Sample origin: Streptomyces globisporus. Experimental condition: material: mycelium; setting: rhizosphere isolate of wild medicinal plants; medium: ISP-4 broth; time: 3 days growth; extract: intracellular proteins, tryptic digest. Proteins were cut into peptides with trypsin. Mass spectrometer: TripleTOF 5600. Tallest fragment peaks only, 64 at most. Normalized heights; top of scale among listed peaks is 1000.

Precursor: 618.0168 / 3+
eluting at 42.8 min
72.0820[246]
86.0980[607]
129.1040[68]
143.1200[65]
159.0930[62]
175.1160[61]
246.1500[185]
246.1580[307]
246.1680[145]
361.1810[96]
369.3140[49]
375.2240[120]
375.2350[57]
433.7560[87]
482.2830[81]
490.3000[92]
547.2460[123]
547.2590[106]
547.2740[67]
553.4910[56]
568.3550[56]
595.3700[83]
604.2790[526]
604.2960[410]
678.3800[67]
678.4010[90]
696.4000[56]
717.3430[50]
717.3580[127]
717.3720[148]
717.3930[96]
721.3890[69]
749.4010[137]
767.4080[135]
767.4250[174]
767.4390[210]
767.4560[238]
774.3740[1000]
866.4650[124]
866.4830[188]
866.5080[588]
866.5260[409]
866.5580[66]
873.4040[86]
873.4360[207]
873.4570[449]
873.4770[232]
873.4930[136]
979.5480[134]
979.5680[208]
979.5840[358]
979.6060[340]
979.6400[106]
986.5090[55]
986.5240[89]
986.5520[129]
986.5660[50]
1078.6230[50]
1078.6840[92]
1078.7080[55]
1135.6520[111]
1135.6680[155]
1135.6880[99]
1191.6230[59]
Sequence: KAAPNLTAVIVGLGWDAR
Reliability: 99%
Other possibilities: none in contention
Mods: none | Bonds covered: 11 of 17
Fragment matches:
y1+	175.1160
y2+	246.1580
y3+	361.1810
y4+	547.2590
y5+	604.2790
y6+	717.3720
y7+	774.3740
y8+	873.4570
y9+	986.5520
b7+	696.4000
b8+	767.4390
b9+	866.5080
b9++	433.7560
b10+	979.5840
b10++	490.3000
b12+	1135.6880
b12++	568.3550
b7-H2O+	678.4010
b8-H2O++	375.2240
imm(V)	72.0820
imm(L/I)	86.0980
imm(W)	159.0930